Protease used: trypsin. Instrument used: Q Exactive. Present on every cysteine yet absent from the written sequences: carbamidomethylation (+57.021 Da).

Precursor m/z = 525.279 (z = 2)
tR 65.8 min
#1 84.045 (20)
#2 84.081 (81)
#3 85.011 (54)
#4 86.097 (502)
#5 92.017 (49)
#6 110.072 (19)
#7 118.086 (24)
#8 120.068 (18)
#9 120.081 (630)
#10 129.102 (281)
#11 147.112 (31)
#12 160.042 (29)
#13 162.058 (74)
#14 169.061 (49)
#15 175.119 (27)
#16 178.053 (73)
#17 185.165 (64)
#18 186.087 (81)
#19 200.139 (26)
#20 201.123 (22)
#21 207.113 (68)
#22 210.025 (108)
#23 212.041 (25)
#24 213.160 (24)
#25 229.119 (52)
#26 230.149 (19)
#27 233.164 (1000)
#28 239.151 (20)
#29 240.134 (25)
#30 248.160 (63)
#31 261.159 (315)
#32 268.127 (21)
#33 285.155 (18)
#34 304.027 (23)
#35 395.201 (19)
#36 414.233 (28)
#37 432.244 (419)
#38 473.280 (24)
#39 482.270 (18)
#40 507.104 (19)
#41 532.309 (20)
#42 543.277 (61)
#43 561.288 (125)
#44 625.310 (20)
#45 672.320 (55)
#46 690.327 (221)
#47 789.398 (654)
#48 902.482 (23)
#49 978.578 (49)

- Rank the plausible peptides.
  FIVEEPSTK
Reliability: 0.99
Lower-ranked matches: none in contention

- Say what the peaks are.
  84.045: imm(E-H2O), 84.081: imm(K-NH3), 86.097: imm(L/I), 120.081: imm(F), 129.102: y1-H2O, 147.112: y1, 185.165: int. IV-CO, 201.123: int. VE-CO, 213.160: int. IV, 229.119: int. VE, 230.149: y2-H2O, 233.164: a2, 248.160: y2, 261.159: b2, 395.201: y7++, 414.233: y4-H2O, 432.244: y4, 543.277: y5-H2O, 561.288: y5, 672.320: y6-H2O, 690.327: y6, 789.398: y7, 902.482: y8

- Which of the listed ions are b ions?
  b2.

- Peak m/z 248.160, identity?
  The peak at m/z 248.160 belongs to y2, i.e. the last 2 residues (TK), charge 1+.

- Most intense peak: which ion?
  The signal at m/z 233.164 is annotated a2: the first 2 residues (FI), charge 1+, minus CO.

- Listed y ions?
  y1, y2, y4, y5, y6, y7 and y8.